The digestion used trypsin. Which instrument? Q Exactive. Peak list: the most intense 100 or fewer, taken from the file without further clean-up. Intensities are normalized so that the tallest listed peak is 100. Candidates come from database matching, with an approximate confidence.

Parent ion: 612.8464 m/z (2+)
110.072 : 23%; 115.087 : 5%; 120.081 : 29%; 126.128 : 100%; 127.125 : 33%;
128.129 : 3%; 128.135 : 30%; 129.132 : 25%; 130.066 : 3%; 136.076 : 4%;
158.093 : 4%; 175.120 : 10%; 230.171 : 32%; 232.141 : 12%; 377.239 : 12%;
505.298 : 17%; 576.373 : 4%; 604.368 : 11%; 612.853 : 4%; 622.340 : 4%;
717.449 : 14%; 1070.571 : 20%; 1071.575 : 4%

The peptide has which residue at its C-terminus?
Arginine, i.e. R.

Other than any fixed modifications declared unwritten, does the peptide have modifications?
Yes (a TMT 6/10/11-plex tag on the N-terminus).

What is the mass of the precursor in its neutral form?
With 1.00728 as the proton mass, (m/z − 1.00728) × 2 = 1223.678 Da.

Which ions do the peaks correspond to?
126.13  tag reporter
127.13  tag reporter
230.17  intact tag
128.14  tag reporter
120.08  imm. F
129.13  tag reporter
505.30  b2
717.45  b4
232.14  y2
377.24  b1
604.37  b3
175.12  y1
612.85  precursor^2
158.09  y1-NH3
576.37  a3
128.13  tag reporter

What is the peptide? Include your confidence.
1) [TMT6plex]-FQVIFEGR - 99%

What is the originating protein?
MAM and LDL-receptor class A domain-containing protein 1 isoform X1 (wu:fb63a08, A0AC58HW96), residues 1188 to 1195.

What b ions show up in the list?
b1, b2, b3 and b4.